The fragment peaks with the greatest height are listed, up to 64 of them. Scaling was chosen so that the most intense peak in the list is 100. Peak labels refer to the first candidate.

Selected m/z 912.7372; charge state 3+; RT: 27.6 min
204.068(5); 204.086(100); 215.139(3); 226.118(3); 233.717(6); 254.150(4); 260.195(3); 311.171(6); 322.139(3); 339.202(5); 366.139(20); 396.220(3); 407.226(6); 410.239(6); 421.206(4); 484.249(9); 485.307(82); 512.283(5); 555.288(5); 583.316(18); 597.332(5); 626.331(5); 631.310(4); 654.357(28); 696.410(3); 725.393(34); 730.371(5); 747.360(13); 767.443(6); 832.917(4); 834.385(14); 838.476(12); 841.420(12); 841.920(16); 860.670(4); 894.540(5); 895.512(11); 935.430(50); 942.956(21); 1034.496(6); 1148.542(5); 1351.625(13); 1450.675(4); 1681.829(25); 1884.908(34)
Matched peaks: 260.195 y2, 747.360 y7, 834.385 y8, 935.430 y9, 1034.496 y10, 1148.542 y11, 215.139 b2, 1450.675 y14-NH3, 254.150 b3-H2O, 631.310 b6-NH3, 730.371 b7-NH3, 204.086 ox HexNAc, 366.139 ox HexHexNAc, 841.420 Y0²⁺, 942.956 Y1²⁺, 1681.829 Y0, 1884.908 Y1, 322.139 int(TGY), 421.206 int(TGYV), 841.920 Y0²⁺ iso1
Rank 1: ITGYVN(+1054.37)VTSGDEDALK [probable]
Modifications: an N-glycan of composition HexNAc2Hex4 on N6; Elemental formula: C112H182N20O58; Monoisotopic mass: 2735.1907 Da; Error: -0.3 ppm; Explained intensity: 55%; Bonds covered: 7 of 15; Neutral mass: 2735.190 Da

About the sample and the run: Enzymatic digestion was performed using trypsin. Recorded on Q Exactive Plus.